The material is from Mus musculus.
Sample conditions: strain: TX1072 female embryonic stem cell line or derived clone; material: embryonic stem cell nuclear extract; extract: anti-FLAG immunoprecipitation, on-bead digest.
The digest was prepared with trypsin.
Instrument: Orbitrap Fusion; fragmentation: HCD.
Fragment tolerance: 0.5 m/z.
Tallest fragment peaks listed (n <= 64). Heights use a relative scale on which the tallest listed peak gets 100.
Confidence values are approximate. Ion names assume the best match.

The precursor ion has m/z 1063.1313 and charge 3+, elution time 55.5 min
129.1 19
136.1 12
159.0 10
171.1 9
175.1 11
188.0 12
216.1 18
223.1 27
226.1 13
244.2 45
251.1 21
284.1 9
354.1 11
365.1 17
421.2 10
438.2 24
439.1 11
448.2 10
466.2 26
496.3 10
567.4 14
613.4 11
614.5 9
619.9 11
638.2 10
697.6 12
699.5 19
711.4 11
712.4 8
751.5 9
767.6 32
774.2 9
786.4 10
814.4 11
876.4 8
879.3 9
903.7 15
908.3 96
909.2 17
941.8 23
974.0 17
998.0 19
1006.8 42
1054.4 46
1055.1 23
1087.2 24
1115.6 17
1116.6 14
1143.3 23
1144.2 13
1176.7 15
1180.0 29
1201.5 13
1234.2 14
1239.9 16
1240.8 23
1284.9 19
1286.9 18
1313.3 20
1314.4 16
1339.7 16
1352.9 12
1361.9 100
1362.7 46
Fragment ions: [(129.1, "y1-H2O"), (136.1, "immonium Y"), (159.0, "immonium W"), (223.1, "a2"), (226.1, "y2-H2O"), (244.2, "y2"), (251.1, "b2"), (365.1, "b3"), (438.2, "a4"), (448.2, "b4-H2O"), (466.2, "b4"), (567.4, "y5-H2O"), (619.9, "y10²⁺"), (699.5, "y6"), (814.4, "y7"), (908.3, "y24³⁺"), (1006.8, "y17²⁺"), (1143.3, "y19²⁺"), (1176.7, "b11"), (1284.9, "y22²⁺"), (1313.3, "y23²⁺"), (1361.9, "y24²⁺")]
What it could be:
1. SYNTPGPADSWPTSDEEDYNFDNKNVPK	90%
PTMs: none
Monoisotopic mass: 3186.3690 Da
Mass error: +1.0 ppm
Backbone bonds with an ion: 11 of 27
From protein: Ankyrin repeat domain-containing protein 26 (Ankrd26, Q811D2)
Protein positions: 247-274
Protein's organism: Mus musculus
Order not fixed by the main ion series: S1-Y2, P7-D9, S10-W11, P12-D18, Y19-F21, N23-V26, P27-K28